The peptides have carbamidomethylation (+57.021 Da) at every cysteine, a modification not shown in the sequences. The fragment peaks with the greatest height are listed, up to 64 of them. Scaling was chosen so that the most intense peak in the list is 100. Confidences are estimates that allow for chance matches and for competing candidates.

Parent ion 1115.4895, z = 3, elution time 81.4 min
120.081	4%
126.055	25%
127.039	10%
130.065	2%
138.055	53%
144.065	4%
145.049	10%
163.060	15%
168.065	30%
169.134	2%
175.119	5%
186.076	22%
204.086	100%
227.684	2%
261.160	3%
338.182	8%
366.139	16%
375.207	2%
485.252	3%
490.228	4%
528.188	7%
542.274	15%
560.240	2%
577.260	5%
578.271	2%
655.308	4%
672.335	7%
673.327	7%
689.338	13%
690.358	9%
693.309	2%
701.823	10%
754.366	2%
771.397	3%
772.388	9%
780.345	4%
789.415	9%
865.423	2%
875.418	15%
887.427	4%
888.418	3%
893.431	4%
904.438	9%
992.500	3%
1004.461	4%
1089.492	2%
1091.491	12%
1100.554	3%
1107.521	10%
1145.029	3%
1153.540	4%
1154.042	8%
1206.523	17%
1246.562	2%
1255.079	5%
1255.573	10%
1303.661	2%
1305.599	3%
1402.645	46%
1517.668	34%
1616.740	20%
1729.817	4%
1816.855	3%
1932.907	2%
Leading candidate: FLNDSIVDPVDSEWFGFYR plus an N-glycan near 1038 Da; its composition is open [90%]
Observed mass: 3343.447 Da
Ions assigned:
m/z 120.081: Imm-F
m/z 138.055: oxonium HexNAc fragment
m/z 144.065: oxonium HexNAc fragment
m/z 168.065: oxonium HexNAc-2H2O
m/z 175.119: y1
m/z 186.076: oxonium HexNAc-H2O
m/z 204.086: oxonium HexNAc
m/z 261.160: b2
m/z 338.182: y2
m/z 366.139: oxonium HexHexNAc
m/z 375.207: b3
m/z 485.252: y3
m/z 490.228: b4
m/z 528.188: oxonium Hex2HexNAc
m/z 542.274: y4
m/z 560.240: b5-NH3
m/z 577.260: b5
m/z 672.335: b6-H2O
m/z 673.327: b6-NH3
m/z 689.338: y5
m/z 690.358: b6
m/z 693.309: y11-NH3++
m/z 701.823: y11++
m/z 771.397: b7-H2O
m/z 772.388: b7-NH3
m/z 789.415: b7
m/z 865.423: y14++
m/z 875.418: y6
m/z 887.427: b8-NH3
m/z 904.438: b8
m/z 1004.461: y7
m/z 1091.491: y8
m/z 1100.554: b10
m/z 1153.540: Y0++
m/z 1154.042: Y0++ isotope
m/z 1206.523: y9
m/z 1255.079: Y1++
m/z 1255.573: Y1++ isotope
m/z 1305.599: y10
m/z 1402.645: y11
m/z 1517.668: y12
m/z 1616.740: y13
m/z 1729.817: y14
m/z 1816.855: y15

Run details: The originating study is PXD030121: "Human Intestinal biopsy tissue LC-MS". The sample was taken from Homo sapiens. Digestion was done with trypsin. Instrument used: Orbitrap Exploris 480. Fragmentation used: HCD.